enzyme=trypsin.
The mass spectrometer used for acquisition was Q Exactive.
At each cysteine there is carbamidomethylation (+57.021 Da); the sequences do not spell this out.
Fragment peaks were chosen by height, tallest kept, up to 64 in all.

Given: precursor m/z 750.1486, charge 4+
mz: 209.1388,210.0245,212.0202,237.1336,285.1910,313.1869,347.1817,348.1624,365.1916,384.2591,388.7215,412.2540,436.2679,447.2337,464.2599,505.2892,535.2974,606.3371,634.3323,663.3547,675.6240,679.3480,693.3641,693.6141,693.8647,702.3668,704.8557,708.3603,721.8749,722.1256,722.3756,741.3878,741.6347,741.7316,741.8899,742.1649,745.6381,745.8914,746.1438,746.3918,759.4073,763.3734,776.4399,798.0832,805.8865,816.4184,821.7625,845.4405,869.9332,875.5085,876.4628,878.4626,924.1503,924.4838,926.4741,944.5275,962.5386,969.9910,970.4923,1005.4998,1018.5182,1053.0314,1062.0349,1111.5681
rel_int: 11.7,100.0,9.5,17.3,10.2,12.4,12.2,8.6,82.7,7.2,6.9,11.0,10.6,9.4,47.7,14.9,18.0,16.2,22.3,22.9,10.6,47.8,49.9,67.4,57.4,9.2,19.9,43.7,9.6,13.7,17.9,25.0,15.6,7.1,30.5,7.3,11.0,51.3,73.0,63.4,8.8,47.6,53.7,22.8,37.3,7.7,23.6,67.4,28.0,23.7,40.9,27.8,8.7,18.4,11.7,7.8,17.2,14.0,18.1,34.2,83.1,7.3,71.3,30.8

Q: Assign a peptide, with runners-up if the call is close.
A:
  LNHVAAGLVSPSLKSDTSSKEIEEAMKR | secure, 99%

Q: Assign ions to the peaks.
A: internal HV-CO at 209.1388, internal HV at 237.1336, internal AAGL at 313.1869, b(3)-H2O at 347.1817, b(3)-NH3 at 348.1624, b(3) at 365.1916, b(8)++ at 388.7215, a(4) at 436.2679, b(4)-NH3 at 447.2337, b(4) at 464.2599, y(4) at 505.2892, b(5) at 535.2974, b(6) at 606.3371, y(5) at 634.3323, b(7) at 663.3547, y(18)+++ at 679.3480, y(26)++++ at 693.3641, y(26)++++ iso1 at 693.6141, y(26)++++ iso2 at 693.8647, y(12)++ at 704.8557, y(19)+++ at 708.3603, y(27)++++ at 721.8749, y(27)++++ iso1 at 722.1256, y(27)++++ iso2 at 722.3756, y(20)+++ at 741.3878, precursor-H2O++++ at 745.6381, precursor-NH3++++ at 745.8914, precursor-NH3++++ iso1 at 746.1438, precursor-NH3++++ iso2 at 746.3918, b(8)-NH3 at 759.4073, y(6) at 763.3734, b(8) at 776.4399, y(22)+++ at 798.0832, y(14)++ at 805.8865, y(23)+++ at 821.7625, y(24)+++ at 845.4405, y(15)++ at 869.9332, b(9) at 875.5085, y(7) at 876.4628, y(25)+++ at 878.4626, y(26)+++ at 924.1503, b(19)-NH3++ at 924.4838, y(16)++ at 926.4741, b(10)-H2O at 944.5275, b(10) at 962.5386, y(17)++ at 969.9910, y(17)++ iso1 at 970.4923, y(8) at 1005.4998, y(18)++ at 1018.5182, y(19)++ at 1062.0349, y(20)++ at 1111.5681